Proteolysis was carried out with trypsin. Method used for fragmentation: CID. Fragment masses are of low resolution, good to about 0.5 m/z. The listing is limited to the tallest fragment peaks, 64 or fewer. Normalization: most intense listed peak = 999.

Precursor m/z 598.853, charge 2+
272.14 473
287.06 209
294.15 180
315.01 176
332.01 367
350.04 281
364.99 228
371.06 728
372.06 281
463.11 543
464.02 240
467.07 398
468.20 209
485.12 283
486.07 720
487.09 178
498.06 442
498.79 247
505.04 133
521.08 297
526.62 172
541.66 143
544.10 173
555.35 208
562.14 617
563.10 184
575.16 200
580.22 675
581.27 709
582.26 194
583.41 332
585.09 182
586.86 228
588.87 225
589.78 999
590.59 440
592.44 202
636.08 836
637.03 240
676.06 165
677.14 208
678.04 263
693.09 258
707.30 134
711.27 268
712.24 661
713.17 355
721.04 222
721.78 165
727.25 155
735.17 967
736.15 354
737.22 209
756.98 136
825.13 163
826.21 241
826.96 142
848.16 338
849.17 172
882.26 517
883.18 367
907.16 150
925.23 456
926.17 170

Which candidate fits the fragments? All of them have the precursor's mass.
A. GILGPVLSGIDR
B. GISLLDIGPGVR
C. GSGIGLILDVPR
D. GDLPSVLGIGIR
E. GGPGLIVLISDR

GSGIGLILDVPR, option C.

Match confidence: 99%
Peaks accounted for:
y2: 272.14
y3: 371.06
y4: 486.07
y6: 712.24
y8: 882.26
y9^2: 498.06
y10^2: 526.62
b4: 315.01
b5: 372.06
b6: 485.12
b8: 711.27
b9: 826.21
b10: 925.23
b6-H2O: 467.07
b7-H2O: 580.22
a4: 287.06
precursor-H2O^2: 589.78
y4 13C: 487.09
y6 13C: 713.17
y8 13C: 883.18
b10 13C: 926.17